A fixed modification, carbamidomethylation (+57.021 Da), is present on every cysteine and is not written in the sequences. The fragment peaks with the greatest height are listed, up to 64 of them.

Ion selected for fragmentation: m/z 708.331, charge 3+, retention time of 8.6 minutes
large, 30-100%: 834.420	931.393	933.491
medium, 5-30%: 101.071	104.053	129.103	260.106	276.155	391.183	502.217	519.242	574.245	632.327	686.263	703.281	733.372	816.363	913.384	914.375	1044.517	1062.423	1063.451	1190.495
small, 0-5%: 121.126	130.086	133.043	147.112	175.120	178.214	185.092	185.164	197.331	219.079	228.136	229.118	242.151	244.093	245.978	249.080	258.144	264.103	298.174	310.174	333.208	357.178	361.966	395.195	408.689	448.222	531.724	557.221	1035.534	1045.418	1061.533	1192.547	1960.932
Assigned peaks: b7 931.393, y7 834.420, y8 933.491, b5 703.281, b7-H2O 913.384, y6 733.372, y5 632.327, b8 1062.423, M immonium 104.053, y4 519.242, b6 816.363, y3 391.183, b7-NH3 914.375, b9 1190.495, internal MQ 260.106, a1 101.071, b4 574.245, y2 276.155, y4-NH3 502.217, b5-NH3 686.263, y1-H2O 129.103, y9-NH3 1044.517, y1 147.112, internal LD 229.118, y9 1061.533, y1-NH3 130.086, y2-H2O 258.144, b8-NH3 1045.418, b8^2 531.724, b4-NH3 557.221, internal LQD 357.178, b6^2 408.689, internal QD 244.093, internal LQ 242.151, internal QV 228.136, C(cam) immonium 133.043
Best hit: QRCEELDMQVTTLQDEK
Certainty: 99%
Runners-up: none in contention
Modifications: only the fixed ones
Formula: C85H143N25O34S2
Theoretical neutral mass: 2121.9671 Da
Matched intensity: 86%
Precursor neutral mass: 2121.971 Da
Residues whose order the peaks leave open: Q1-E4

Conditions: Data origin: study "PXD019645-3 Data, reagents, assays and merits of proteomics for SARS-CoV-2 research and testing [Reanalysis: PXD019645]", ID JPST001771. Experimental condition: material: cells. Digestion was done with trypsin. Instrument: Orbitrap Fusion Lumos.